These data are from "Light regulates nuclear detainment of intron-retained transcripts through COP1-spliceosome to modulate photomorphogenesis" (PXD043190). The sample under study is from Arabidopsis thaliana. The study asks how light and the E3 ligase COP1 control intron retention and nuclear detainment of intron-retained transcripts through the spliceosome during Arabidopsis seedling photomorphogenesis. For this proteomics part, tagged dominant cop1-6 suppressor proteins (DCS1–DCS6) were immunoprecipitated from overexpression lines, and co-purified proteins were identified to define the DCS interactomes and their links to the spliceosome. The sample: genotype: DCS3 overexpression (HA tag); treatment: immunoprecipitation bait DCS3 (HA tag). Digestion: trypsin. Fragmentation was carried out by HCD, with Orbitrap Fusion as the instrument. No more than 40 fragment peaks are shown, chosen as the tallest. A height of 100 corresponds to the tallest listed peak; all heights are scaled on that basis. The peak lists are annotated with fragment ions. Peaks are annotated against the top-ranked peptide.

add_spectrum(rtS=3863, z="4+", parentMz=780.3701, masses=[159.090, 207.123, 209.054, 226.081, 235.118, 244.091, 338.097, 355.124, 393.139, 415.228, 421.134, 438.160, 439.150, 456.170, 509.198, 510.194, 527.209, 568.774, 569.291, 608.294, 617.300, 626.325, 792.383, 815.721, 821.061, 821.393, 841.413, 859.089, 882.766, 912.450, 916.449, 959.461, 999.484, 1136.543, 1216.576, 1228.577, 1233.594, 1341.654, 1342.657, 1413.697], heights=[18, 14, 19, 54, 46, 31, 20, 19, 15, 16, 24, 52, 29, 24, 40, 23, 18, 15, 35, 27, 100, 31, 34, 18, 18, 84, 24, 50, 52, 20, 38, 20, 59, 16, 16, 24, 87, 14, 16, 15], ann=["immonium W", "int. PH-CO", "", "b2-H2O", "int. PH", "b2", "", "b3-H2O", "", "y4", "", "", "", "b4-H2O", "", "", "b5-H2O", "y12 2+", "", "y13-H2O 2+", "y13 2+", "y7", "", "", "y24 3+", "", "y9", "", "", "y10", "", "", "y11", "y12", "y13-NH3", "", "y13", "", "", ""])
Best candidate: ENETALSGPRPMEWSTVPHSASQGPGPNGK (confidence 90%)
PTMs: none
Elemental formula: C132H204N40O46S
Calculated mass: 3117.4574 Da
Mass error: -2.0 ppm
Intensity explained: 51%
Backbone bonds with an ion: 9 of 29
Species: Arabidopsis thaliana
Measured neutral mass: 3117.451 Da
Stretches of unproven order: E1-N2, E3-L6, S7-V17, S22-Q23, G24-G26, P27-K30